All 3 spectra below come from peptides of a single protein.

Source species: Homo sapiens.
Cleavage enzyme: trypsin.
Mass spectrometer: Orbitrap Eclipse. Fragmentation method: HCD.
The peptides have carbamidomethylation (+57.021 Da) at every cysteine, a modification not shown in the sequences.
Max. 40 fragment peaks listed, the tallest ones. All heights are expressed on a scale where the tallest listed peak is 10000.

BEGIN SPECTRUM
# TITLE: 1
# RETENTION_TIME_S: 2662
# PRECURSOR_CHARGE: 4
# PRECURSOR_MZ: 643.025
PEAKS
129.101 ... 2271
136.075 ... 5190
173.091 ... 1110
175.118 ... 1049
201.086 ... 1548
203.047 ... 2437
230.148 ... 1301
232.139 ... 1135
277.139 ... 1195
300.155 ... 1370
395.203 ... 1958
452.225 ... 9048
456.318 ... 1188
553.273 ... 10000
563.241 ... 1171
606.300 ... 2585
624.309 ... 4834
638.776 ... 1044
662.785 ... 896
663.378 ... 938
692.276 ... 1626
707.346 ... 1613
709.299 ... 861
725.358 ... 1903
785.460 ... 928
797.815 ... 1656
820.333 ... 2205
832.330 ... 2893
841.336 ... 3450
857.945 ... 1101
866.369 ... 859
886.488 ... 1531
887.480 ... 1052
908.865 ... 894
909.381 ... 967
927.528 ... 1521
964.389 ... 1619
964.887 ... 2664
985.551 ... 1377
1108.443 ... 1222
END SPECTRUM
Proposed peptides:
  [+42.0106]-CTKMEQPFYHDDSYTATGYGR | near certain
Fragment ions: immonium Y = 136.08, int(TA) = 173.09, y1 = 175.12, b1 = 203.05, int(TK) = 230.15, y2 = 232.14, y5^2+ = 277.14, y3 = 395.20, y4 = 452.23, y5 = 553.27, b4 = 563.24, y6-H2O = 606.30, y6 = 624.31, precursor-NH3^4+ = 638.78, y12-H2O^2+ = 662.79, b5 = 692.28, y7-H2O = 707.35, y7 = 725.36, b12^2+ = 797.82, b6 = 820.33, b13-H2O^2+ = 832.33, b13^2+ = 841.34, y15-H2O^2+ = 866.37, b15-H2O^2+ = 964.39, b15-NH3^2+ = 964.89

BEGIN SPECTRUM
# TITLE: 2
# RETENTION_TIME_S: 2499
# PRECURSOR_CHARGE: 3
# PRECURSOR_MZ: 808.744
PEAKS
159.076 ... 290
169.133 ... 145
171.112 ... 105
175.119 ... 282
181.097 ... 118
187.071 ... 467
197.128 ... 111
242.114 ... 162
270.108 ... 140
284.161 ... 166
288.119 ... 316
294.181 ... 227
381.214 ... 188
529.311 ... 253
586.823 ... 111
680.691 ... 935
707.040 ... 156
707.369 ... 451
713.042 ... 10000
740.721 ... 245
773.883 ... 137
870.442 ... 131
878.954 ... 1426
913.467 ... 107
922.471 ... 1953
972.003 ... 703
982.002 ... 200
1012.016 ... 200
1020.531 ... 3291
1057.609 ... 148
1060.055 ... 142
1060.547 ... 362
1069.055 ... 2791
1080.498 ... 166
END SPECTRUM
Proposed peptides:
  DATPPVSPINMEDQERIKVER | near certain
Fragment ions: a2 = 159.08, int(PV-CO) = 169.13, y1 = 175.12, b2 = 187.07, int(PV) = 197.13, b3-H2O = 270.11, int(PVS) = 284.16, b3 = 288.12, int(PPV) = 294.18, int(PPVS) = 381.21, y8^2+ = 529.31, y9^2+ = 586.82, y18^3+ = 713.04, y12^2+ = 773.88, y14-NH3^2+ = 870.44, y14^2+ = 878.95, y15-H2O^2+ = 913.47, y15^2+ = 922.47, y16^2+ = 972.00, y17-NH3^2+ = 1012.02, y17^2+ = 1020.53, y8 = 1057.61, y18-H2O^2+ = 1060.06, y18-NH3^2+ = 1060.55, y18^2+ = 1069.06

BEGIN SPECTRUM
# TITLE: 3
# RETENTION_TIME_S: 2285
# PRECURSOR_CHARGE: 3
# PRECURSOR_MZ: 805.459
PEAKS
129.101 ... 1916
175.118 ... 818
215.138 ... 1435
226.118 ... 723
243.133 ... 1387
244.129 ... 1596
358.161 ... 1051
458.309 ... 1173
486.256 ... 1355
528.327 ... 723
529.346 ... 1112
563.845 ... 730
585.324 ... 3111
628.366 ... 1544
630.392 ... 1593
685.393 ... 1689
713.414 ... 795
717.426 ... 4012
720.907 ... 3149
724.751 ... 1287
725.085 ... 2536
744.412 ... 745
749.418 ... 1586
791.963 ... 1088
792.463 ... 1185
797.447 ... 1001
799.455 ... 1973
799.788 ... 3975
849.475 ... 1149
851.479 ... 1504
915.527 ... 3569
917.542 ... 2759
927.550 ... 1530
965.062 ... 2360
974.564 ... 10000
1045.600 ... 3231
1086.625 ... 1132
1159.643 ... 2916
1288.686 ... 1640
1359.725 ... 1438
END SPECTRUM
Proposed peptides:
  LEDKVKTLKAENAGLSSTAGLLR | near certain
Fragment ions: y1 = 175.12, a2 = 215.14, b2 = 243.13, int(DK) = 244.13, b3 = 358.16, y4 = 458.31, b4 = 486.26, b9^2+ = 528.33, y5 = 529.35, b10^2+ = 563.85, b5 = 585.32, b11^2+ = 628.37, y6 = 630.39, b12^2+ = 685.39, b6 = 713.41, y7 = 717.43, b13^2+ = 720.91, y21^3+ = 724.75, y21^3+ iso1 = 725.09, y15^2+ = 744.41, b14^2+ = 749.42, b7-NH3 = 797.45, precursor-H2O^3+ = 799.46, precursor-NH3^3+ = 799.79, b16^2+ = 849.48, y17^2+ = 851.48, y18^2+ = 915.53, y9 = 917.54, b8 = 927.55, y19^2+ = 965.06, y10 = 974.56, y11 = 1045.60, y21^2+ = 1086.63, y12 = 1159.64, y13 = 1288.69, y14 = 1359.73

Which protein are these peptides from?
Transcription factor JunB (JUNB, P17275).

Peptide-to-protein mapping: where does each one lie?
CTKMEQPFYHDDSYTATGYGR (2-22), DATPPVSPINMEDQERIKVER (253-273), LEDKVKTLKAENAGLSSTAGLLR (296-318).

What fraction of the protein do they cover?
Of 347 residues, they cover 65 (19%).